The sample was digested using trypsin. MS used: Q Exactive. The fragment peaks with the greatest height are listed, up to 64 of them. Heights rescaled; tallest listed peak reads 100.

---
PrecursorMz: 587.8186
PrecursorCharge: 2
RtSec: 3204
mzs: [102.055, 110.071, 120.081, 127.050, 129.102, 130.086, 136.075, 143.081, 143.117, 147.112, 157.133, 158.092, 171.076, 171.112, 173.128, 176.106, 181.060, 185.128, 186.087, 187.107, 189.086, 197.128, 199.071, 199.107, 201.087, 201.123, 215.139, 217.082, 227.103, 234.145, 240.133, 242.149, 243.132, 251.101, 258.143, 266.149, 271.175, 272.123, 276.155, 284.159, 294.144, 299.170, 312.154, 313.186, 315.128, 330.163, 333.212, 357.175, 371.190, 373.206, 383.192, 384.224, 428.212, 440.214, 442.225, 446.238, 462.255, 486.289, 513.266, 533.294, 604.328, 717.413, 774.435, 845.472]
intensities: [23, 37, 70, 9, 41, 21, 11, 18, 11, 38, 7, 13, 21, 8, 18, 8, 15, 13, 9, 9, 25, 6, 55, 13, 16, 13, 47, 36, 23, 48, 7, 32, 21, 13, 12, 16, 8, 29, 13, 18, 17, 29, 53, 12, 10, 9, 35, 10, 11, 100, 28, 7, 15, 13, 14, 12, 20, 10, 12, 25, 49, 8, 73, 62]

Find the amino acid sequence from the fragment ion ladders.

The precursor at m/z 587.8186, charge 2+, has a neutral mass of 1173.623 Da.

With water plus a proton (19.018) as the starting point, the y ladder from the C-terminus reads:
y1 147.112: +128.094 = K
y2 234.145: +87.033 = S
y3 333.212: +99.067 = V
y4 462.255: +129.043 = E
y5 533.294: +71.039 = A
y6 604.328: +71.034 = A
y7 717.413: +113.085 = L/I
y8 774.435: +57.022 = G
y9 845.472: +71.037 = A
Going from the last y ion to the whole peptide (MH+): 329.16 = a stretch of undetermined residues

The b ladder begins at 1.007 (a proton) and is read from the N-terminus:
b2 217.082: +216.075 = a gap, perhaps D + T, or E + S
b3 330.163: +113.081 = L/I

Partial sequence: {216.075}LAGLAAEVSK. Any L could be I.

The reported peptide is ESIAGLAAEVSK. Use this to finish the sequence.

- ES: calculated 216.075, observed 216.075
Whole peptide: calculated 1173.624 Da, measured 1173.623.

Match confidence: near certain
Peak labels: y8 774.435, y9 845.472, b2-H2O 199.071, b3-H2O 312.154, y6 604.328, y2 234.145, y1-H2O 129.102, y1 147.112, b2 217.082, y3 333.212, internal-IAG 242.149, internal-AAE 272.123, b4-H2O 383.192, y5 533.294, a2 189.086, a1 102.055, y1-NH3 130.086, y4 462.255, internal-AA 143.081, internal-SI-CO 173.128, internal-AE 201.087, internal-SI 201.123, internal-IA 185.128, b5-H2O 440.214, internal-AGLA 313.186, internal-GL-CO 143.117, internal-AAEV 371.190, internal-VS 187.107, b3 330.163, internal-GL 171.112, y7 717.413, internal-IA-CO 157.133
Likely interfering peptide: IENALFIPEK, charge 2, m/z 587.33; its peaks: b2 243.132, y2 276.155, b3 357.175, y3 373.206, b4 428.212, y4 486.289